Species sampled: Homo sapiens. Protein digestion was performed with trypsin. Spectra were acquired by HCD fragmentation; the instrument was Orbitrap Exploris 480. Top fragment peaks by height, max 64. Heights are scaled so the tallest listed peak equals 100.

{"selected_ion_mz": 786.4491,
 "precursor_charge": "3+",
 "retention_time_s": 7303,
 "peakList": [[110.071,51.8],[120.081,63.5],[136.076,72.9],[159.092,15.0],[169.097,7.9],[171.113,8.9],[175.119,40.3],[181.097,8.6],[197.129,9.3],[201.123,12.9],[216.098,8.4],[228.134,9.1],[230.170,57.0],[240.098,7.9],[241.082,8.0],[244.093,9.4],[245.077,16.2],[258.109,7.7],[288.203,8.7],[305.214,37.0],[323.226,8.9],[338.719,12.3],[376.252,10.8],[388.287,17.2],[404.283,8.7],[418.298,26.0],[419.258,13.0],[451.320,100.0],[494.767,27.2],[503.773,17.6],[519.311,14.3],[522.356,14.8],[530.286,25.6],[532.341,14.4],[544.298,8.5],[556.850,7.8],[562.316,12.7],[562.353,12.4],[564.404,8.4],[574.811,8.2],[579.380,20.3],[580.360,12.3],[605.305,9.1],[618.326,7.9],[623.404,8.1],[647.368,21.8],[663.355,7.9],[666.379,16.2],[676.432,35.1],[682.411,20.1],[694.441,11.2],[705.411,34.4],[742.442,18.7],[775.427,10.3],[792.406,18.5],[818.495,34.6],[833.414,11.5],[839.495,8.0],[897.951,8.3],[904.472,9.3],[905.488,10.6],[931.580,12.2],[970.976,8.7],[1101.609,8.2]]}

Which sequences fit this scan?
1. [+304.2071]-QETEITAASMVVVATAK[+304.2071] | 99%

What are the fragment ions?
451.320 y1, 522.356 y2, 623.404 y3, 694.441 y4, 562.316 b2, 792.406 b4, 905.488 b5, 676.432 y4-H2O, 338.719 y4-H2O++, 305.214 intact tag

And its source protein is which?
Titin (TTN, Q8WZ42), residues 557 to 573.